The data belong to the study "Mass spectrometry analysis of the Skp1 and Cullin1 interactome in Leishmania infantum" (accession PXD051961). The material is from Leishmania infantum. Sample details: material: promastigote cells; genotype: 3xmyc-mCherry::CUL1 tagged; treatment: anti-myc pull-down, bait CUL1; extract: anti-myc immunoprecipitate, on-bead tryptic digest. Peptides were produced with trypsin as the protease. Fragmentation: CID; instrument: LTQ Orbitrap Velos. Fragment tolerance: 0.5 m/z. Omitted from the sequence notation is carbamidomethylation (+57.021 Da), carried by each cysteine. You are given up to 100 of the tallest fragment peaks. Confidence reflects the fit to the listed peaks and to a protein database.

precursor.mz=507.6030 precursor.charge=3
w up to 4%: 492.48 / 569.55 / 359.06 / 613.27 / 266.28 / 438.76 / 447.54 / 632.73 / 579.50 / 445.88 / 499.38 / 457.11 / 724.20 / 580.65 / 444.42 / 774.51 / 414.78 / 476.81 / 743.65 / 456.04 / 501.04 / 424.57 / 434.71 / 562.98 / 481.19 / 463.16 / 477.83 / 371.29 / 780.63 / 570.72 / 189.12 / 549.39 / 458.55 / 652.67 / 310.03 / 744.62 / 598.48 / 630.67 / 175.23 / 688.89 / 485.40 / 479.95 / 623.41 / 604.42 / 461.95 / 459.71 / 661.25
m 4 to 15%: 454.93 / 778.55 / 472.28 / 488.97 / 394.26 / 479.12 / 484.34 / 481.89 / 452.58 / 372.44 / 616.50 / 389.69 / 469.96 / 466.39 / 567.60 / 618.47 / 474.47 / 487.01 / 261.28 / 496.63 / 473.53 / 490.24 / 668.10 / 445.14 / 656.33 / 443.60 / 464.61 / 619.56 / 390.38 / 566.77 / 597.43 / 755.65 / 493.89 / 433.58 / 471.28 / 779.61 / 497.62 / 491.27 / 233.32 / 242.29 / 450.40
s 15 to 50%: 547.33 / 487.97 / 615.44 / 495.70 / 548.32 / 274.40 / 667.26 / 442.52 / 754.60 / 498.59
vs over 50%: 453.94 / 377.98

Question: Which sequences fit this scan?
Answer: STSLLIQCAPFQR
Confidence in the match: secure

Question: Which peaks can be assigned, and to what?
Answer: 175.23 y1+, 450.40 y3+, 547.33 y4+, 274.40 y4++, 618.47 y5+, 778.55 y6+, 453.94 y7++, 667.26 y11++, 189.12 b2+, 615.44 b6+, 372.44 b7++, 452.58 b8++, 487.97 b9++, 484.34 b5-H2O+, 479.12 b9-H2O++, 485.40 b5-H2O+ M+1, 548.32 y4+ M+1, 616.50 b6+ M+1, 779.61 y6+ M+1